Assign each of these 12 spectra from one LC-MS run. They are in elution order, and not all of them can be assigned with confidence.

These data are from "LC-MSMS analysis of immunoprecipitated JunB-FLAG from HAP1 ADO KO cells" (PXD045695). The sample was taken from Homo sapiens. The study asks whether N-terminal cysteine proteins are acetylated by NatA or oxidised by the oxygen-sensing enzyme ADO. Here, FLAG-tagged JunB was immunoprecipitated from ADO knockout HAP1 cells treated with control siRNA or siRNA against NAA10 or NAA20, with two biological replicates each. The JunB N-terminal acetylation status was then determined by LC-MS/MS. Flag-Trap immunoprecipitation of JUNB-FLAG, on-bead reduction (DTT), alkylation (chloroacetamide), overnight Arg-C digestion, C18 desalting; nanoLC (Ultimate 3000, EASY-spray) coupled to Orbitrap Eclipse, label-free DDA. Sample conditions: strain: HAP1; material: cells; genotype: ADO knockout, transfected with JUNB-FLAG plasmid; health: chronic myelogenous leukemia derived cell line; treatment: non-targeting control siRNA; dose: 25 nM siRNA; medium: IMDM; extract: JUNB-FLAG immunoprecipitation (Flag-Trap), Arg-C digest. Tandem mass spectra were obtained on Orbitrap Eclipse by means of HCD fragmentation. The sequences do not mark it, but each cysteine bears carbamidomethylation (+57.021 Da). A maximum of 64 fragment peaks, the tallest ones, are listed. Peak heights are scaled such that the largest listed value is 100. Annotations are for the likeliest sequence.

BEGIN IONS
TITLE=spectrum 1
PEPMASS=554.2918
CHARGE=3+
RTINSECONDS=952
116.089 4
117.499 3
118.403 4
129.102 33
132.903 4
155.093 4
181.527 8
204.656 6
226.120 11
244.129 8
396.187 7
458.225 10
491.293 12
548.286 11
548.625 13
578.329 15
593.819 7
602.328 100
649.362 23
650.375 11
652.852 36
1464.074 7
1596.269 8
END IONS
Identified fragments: 491.293: y4; 578.329: y5; 649.362: y6; 602.328: y12²⁺; 652.852: y13²⁺; 458.225: b4; 593.819: y12-NH3²⁺; 548.286: prec-H2O³⁺; 548.625: prec-NH3³⁺; 244.129: int(DK)
Best match: [+42.0106]-ADKTPGGSQKASSKTR (85%); or ADK[+42.0106]TPGGSQKASSKTR (5%)
The doubt is over which residue is modified.

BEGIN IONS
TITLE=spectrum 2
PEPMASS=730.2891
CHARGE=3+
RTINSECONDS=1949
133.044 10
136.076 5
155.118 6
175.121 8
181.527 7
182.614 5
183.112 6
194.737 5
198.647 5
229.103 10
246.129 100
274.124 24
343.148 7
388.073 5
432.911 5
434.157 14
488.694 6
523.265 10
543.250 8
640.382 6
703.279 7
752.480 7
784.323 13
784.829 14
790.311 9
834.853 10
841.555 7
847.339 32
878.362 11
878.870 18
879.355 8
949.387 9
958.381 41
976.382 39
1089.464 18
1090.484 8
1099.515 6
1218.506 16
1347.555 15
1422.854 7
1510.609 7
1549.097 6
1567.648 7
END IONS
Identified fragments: none made
Best match: no confident match

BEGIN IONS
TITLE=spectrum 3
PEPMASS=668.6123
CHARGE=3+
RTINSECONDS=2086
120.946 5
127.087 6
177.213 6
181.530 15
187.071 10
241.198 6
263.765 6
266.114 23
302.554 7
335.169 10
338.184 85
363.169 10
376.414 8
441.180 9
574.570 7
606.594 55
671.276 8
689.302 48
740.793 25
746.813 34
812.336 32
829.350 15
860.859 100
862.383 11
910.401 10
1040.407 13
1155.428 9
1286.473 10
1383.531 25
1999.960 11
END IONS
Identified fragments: 338.184: y2; 671.276: y5; 829.350: y7; 689.302: y12²⁺; 746.813: y13²⁺; 812.336: y14²⁺; 860.859: y15²⁺; 606.594: y16³⁺; 187.071: b2; 1040.407: y10-H2O; 266.114: b3-H2O; 363.169: b4-H2O; 441.180: int(PPMD)
Best match: EGPPMDYRGGDGTSMDYR (90%)

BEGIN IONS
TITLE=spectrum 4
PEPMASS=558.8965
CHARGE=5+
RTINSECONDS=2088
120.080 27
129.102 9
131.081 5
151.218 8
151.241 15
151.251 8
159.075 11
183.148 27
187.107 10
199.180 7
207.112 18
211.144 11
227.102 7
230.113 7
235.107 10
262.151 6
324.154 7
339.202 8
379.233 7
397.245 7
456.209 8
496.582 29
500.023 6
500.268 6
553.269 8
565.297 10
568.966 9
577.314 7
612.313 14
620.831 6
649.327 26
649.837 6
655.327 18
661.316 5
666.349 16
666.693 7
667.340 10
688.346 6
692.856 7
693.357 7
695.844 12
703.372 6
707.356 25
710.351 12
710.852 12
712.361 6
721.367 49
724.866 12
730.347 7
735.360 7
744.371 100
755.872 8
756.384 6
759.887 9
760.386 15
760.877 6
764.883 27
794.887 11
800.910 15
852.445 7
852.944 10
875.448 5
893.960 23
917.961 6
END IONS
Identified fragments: 875.448: y7; 667.340: y12²⁺; 695.844: y13²⁺; 744.371: y14²⁺; 496.582: y14³⁺; 800.910: y15²⁺; 893.960: y17²⁺; 159.075: b2; 230.113: b3; 456.209: b5; 553.269: b6; 666.349: b7; 577.314: y4-NH3; 735.360: y14-H2O²⁺; 131.081: a2; 324.154: int(PEP); 339.202: int(PIQ); 397.245: int(PISV); 565.297: int(PEPIQ)
Best match: SAAPEPIQPISVIPGSGGEKGSHKYQR (90%)

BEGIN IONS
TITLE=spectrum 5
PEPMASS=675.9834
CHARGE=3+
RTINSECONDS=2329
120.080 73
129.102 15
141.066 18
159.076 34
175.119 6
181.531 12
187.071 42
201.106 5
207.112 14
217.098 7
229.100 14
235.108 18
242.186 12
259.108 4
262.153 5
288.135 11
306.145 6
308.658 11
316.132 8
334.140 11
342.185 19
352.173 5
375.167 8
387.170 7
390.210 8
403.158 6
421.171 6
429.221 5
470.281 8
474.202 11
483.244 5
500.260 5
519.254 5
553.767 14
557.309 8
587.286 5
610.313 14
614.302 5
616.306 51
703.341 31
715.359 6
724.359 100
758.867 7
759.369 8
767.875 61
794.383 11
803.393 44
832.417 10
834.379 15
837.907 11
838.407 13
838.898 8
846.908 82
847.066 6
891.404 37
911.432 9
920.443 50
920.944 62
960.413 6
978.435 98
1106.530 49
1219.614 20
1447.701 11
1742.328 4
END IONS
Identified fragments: 175.119: y1; 262.153: y2; 390.210: y3; 519.254: y4; 616.306: y5; 308.658: y5²⁺; 703.341: y6; 352.173: y6²⁺; 834.379: y7; 891.404: y8; 978.435: y9; 1106.530: y10; 553.767: y10²⁺; 1219.614: y11; 610.313: y11²⁺; 1447.701: y13; 724.359: y13²⁺; 767.875: y14²⁺; 803.393: y15²⁺; 846.908: y16²⁺; 920.443: y17²⁺; 187.071: b2; 334.140: b3; 421.171: b4; 715.359: y13-H2O²⁺; 758.867: y14-H2O²⁺; 794.383: y15-H2O²⁺; 837.907: y16-H2O²⁺; 911.432: y17-H2O²⁺; 316.132: b3-H2O; 403.158: b4-H2O; 474.202: b5-H2O; 159.076: a2; 306.145: a3; 201.106: int(PM-CO); 207.112: int(FS-CO); 217.098: int(FS-H2O); 229.100: int(PM); 235.108: int(FS); 242.186: int(LK); 342.185: int(PML); 387.170: int(ASPM); 429.221: int(SPML); 470.281: int(PMLK); 557.309: int(PMLKS); 120.080: imm(F); 759.369: y14-H2O²⁺ M+1; 838.407: y16-H2O²⁺ M+1; 920.944: y17²⁺ M+1
Best match: GEFSASPMLKSGMSPEQSR (99%)

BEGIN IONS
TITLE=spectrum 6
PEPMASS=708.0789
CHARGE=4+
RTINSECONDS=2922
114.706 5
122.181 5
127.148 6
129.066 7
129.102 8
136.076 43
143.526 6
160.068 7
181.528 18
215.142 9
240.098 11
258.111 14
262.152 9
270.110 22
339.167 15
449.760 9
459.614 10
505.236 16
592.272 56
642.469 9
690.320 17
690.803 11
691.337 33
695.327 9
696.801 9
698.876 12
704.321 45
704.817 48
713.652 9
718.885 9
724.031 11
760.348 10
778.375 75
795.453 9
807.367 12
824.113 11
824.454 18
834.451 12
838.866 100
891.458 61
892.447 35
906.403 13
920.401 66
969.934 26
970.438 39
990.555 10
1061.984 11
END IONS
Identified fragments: 262.152: y2; 505.236: y4; 592.272: y5; 691.337: y6; 778.375: y7; 891.458: y8; 704.321: b12²⁺; 838.866: b15²⁺; 920.401: b16²⁺; 969.934: b17²⁺; 713.652: b19³⁺; 270.110: int(PGD); 136.076: imm(Y); 704.817: b12²⁺ M+1; 970.438: b17²⁺ M+1
Best match: HGM[+15.9949]FLVRDSSTCPGDYVLSVSENSR (90%)

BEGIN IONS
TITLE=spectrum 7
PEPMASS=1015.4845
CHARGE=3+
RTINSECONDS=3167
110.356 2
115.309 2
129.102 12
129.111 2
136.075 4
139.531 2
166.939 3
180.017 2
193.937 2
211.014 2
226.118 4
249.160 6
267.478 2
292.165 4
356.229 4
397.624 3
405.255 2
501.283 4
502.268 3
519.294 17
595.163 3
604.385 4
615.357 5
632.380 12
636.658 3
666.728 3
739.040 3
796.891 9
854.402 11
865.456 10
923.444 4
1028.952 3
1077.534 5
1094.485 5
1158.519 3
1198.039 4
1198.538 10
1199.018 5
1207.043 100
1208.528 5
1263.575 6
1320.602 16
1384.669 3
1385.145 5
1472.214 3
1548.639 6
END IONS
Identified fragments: 865.456: y7; 1077.534: y9; 796.891: y13²⁺; 854.402: y14²⁺; 1094.485: y18²⁺; 1158.519: y19²⁺; 1207.043: y20²⁺; 1263.575: y21²⁺; 1320.602: y22²⁺; 1384.669: y23²⁺; 923.444: y23³⁺; 405.255: b3; 519.294: b4; 632.380: b5; 1198.039: y20-H2O²⁺; 1198.538: y20-NH3²⁺; 501.283: b4-H2O; 502.268: b4-NH3; 615.357: b5-NH3; 249.160: a2; 604.385: a5; 226.118: int(PQ); 292.165: int(YK); 356.229: int(KNI); 136.075: imm(Y)
Best match: LYKNIPQMSFDDTEREPDQTFSLNR (90%)

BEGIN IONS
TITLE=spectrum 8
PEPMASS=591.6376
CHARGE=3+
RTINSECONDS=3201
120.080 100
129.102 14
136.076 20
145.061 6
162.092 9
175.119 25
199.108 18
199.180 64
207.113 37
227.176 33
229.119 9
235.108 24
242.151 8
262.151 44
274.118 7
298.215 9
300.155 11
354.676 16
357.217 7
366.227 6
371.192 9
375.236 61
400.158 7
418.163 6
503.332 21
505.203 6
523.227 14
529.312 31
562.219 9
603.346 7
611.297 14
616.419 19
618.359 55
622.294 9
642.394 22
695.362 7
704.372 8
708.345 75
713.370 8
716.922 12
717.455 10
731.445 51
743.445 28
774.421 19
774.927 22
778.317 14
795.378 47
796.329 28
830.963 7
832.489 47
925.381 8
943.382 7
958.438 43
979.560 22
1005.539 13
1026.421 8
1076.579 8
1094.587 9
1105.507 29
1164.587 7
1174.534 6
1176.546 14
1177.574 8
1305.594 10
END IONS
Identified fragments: none made
Best match: unassigned

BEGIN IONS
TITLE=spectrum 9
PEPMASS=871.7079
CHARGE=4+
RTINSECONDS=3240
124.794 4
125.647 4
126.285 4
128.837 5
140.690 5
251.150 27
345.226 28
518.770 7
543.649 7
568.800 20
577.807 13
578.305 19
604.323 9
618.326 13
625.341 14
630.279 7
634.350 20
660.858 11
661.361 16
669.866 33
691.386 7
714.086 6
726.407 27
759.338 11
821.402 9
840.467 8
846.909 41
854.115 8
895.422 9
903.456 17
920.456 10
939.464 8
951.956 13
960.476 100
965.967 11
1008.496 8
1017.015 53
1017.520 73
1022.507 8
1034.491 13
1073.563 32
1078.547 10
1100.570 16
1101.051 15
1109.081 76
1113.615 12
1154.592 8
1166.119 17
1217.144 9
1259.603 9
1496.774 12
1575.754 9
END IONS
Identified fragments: 345.226: y3; 618.326: y6; 920.456: y9; 1034.491: y10; 1259.603: y12; 846.909: y15²⁺; 903.456: y16²⁺; 960.476: y17²⁺; 1017.015: y18²⁺; 1073.563: y19²⁺; 1109.081: y20²⁺; 1078.547: y29³⁺; 251.150: b2; 691.386: b6; 1154.592: b10; 577.807: b10²⁺; 634.350: b11²⁺; 669.866: b12²⁺; 726.407: b13²⁺; 951.956: y17-NH3²⁺; 1008.496: y18-NH3²⁺; 1100.570: y20-NH3²⁺; 518.770: b9-NH3²⁺; 568.800: b10-H2O²⁺; 625.341: b11-H2O²⁺; 660.858: b12-H2O²⁺; 661.361: b12-NH3²⁺; 1217.144: b21-NH3²⁺; 1017.520: y18²⁺ M+1
Best match: LHNKPTFSQTIALLNIYRNPQNSSQSADGLR (90%)

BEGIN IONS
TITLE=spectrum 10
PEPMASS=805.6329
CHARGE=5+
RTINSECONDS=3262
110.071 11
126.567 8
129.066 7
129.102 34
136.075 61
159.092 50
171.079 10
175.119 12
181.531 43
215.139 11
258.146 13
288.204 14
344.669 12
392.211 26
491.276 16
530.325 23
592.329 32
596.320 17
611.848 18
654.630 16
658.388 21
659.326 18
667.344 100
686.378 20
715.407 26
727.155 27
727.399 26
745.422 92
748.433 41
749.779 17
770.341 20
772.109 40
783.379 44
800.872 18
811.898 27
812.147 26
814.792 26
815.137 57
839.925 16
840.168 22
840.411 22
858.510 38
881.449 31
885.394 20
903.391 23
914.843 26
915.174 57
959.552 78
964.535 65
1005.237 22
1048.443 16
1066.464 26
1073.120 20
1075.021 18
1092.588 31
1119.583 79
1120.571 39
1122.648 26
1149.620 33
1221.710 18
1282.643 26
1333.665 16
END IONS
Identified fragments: none made
Best match: none found

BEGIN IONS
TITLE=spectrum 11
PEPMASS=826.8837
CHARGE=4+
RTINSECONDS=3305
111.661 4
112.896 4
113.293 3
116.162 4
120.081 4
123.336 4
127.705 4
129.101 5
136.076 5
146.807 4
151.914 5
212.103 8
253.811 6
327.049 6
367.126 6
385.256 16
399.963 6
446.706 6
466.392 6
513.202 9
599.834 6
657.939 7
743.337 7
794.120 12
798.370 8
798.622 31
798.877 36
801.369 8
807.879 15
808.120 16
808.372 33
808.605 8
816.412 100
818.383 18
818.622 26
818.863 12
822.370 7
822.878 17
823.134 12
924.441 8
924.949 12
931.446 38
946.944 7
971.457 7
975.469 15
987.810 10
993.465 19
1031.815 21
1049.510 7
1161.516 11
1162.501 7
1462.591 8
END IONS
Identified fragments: none made
Best match: not identified

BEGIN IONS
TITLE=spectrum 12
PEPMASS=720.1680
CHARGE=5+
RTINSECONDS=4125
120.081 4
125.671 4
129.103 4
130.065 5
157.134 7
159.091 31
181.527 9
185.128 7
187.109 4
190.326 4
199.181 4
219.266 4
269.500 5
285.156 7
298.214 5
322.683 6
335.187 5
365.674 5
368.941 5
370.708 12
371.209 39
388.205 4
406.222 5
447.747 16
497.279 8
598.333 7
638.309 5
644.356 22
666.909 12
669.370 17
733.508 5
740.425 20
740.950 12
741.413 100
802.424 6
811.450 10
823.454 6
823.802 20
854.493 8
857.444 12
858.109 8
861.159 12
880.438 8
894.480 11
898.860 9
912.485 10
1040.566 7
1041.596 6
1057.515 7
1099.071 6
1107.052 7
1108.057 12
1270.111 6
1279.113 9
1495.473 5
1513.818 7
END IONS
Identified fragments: 644.356: y5; 322.683: y5²⁺; 741.413: y6; 371.209: y6²⁺; 854.493: y7; 1040.566: y8; 598.333: b6; 669.370: b7; 335.187: b7²⁺; 370.708: b8²⁺; 811.450: b9; 406.222: b9²⁺; 912.485: b10; 1057.515: b20²⁺; 1107.052: b21²⁺; 1279.113: b24²⁺; 120.081: b2-NH3²⁺; 894.480: b10-H2O; 447.747: b10-H2O²⁺; 497.279: b11-H2O²⁺; 1270.111: b24-H2O²⁺; 159.091: imm(W)
Best match: VRGADVAAATVLTFLDSHCEVNTEWLPPMLQR (90%)